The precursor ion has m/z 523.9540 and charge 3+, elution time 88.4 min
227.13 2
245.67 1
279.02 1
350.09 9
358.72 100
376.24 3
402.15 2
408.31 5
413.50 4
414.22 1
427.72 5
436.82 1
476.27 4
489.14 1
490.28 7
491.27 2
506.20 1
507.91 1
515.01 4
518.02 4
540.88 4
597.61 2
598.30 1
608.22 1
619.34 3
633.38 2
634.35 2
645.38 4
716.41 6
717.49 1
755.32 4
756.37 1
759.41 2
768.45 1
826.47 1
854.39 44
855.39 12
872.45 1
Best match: DIHELFVPENK[+229.1629], 99%
Mods: a TMT 6/10/11-plex tag on K11
Chemical formula: C69[13C]4H113N16[15N]O21
Calculated mass: 1568.8401 Da
Error: +0.0 ppm
Intensity explained: 82%
Backbone bonds with an ion: 6 of 10
Species: Homo sapiens
Measured neutral mass: 1568.840 Da
Annotated peaks: 358.72 y(4)²⁺; 376.24 y(1); 408.31 y(5)²⁺; 427.72 b(7)²⁺; 476.27 b(8)²⁺; 490.28 y(2); 491.27 y(2) M+1; 518.02 p-H2O³⁺; 540.88 b(9)²⁺; 608.22 b(5); 619.34 y(3); 716.41 y(4); 717.49 y(4) M+1; 755.32 b(6); 756.37 b(6) M+1; 854.39 b(7); 855.39 b(7) M+1

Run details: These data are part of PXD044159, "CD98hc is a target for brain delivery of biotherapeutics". Source species: Homo sapiens. Proteolysis was carried out with trypsin. Precursors were fragmented using CID; instrument: Orbitrap Fusion. Fragments were measured at unit resolution, so match them within 0.5 m/z.